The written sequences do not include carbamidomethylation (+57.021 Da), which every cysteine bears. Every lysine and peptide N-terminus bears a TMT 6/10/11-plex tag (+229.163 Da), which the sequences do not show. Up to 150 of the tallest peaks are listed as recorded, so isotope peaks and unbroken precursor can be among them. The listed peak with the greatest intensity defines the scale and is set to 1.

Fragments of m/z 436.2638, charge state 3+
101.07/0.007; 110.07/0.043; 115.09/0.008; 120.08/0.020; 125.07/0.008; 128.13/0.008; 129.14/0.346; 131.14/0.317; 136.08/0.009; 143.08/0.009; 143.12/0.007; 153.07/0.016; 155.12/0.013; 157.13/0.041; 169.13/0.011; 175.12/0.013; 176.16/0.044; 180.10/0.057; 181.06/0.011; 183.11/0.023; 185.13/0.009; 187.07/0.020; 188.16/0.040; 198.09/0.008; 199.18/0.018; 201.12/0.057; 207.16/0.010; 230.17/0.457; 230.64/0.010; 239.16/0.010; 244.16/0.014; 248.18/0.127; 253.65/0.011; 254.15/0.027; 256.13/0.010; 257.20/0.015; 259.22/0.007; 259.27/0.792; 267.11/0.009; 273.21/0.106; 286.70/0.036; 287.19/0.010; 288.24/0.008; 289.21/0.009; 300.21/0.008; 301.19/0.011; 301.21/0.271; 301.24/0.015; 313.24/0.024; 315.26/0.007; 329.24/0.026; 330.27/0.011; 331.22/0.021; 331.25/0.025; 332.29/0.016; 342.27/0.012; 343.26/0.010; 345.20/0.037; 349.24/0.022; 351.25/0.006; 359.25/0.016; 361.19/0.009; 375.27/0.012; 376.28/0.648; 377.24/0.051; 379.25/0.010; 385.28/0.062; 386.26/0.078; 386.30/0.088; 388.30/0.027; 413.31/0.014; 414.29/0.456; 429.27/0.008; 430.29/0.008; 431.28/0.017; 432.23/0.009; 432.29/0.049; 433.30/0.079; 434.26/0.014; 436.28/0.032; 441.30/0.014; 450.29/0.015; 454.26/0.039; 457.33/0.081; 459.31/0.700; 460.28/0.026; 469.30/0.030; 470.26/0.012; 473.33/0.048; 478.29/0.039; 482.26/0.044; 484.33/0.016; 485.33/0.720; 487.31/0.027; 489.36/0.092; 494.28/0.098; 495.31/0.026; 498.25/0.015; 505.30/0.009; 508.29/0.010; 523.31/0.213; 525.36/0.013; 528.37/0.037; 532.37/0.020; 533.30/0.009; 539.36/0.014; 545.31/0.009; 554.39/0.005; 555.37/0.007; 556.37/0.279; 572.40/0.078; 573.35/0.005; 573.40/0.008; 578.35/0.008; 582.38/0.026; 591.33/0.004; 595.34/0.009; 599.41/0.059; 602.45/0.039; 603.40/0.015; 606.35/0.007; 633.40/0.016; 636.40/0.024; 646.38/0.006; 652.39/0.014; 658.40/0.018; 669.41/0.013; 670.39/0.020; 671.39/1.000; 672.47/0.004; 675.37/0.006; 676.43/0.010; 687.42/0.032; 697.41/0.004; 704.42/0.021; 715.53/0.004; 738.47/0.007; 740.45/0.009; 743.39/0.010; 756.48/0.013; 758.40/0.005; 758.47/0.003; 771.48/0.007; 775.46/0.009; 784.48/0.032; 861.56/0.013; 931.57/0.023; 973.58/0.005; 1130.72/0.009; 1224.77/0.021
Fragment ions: y1 (376.28) | y2 (523.31) | y3 (636.40) | b1 (301.21) | b2 (414.29) | b3 (485.33) | b4 (556.37) | b5 (671.39) | b6 (784.48) | y1-NH3 (359.25) | y2-CH4SO (459.31) | y2-H2O (505.30) | y2-NH3(2+) (253.65) | y3-CH4SO (572.40) | y4-CH4SO (687.42) | a1 (273.21) | a2 (386.30) | a3 (457.33) | a4 (528.37) | a6 (756.48) | int AA-CO (115.09) | int AA (143.08) | int LA (185.13) | int AD (187.07) | whole tag (230.17) | tag reporter (128.13) | tag reporter (129.14) | tag reporter (131.14) | y3-CH4SO+i (573.40)
Possible sequences:
1. ALAADLM[Oxidation]K (confidence 0.99)
PTMs: oxidation on M7
Elemental formula: C52[13C]8H105N11[15N]2O16S
Explained intensity: 64%
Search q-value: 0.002
Organism: Bacillus subtilis
Order not fixed by the main ion series: none

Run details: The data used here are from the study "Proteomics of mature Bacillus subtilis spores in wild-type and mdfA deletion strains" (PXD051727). The sample is from Bacillus subtilis PY79. Digestion: trypsin. Analysis was carried out on Orbitrap Fusion.